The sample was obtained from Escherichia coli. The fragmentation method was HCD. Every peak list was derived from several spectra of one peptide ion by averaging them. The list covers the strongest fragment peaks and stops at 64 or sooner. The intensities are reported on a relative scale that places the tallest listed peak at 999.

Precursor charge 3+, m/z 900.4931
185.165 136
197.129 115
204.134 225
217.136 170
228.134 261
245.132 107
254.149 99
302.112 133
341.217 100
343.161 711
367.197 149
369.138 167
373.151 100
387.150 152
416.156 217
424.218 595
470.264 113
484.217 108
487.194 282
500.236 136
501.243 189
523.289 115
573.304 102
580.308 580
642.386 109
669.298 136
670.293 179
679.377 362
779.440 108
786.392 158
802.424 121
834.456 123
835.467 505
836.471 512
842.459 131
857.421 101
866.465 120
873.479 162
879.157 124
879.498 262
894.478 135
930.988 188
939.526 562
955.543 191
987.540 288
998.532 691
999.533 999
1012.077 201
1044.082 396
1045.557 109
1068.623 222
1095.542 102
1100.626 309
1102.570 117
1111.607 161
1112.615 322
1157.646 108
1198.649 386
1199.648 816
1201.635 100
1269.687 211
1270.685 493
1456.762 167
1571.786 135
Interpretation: EAADIILLEKSLM[Oxidation]VLEEGVIEGRR
Match probability: 90%
Other possibilities: none
Modified residues: oxidation on M13; Monoisotopic mass: 2698.4575 Da; Bonds covered: 8 of 23; From protein: Magnesium-transporting ATPase, P-type 1 (mgtA, P0ABB8)
Ions assigned:
369.138: b4-H2O
387.150: b4
500.236: b5
802.424: y14²⁺
866.465: y15²⁺
879.157: parent-CH4SO³⁺
879.498: parent-CH4SO³⁺ 13C
894.478: parent-H2O³⁺
930.988: y16²⁺
955.543: y17-CH4SO²⁺
987.540: y17²⁺
1012.077: y18-CH4SO²⁺
1044.082: y18²⁺
1068.623: y19-CH4SO²⁺
1100.626: y19²⁺
1157.646: y10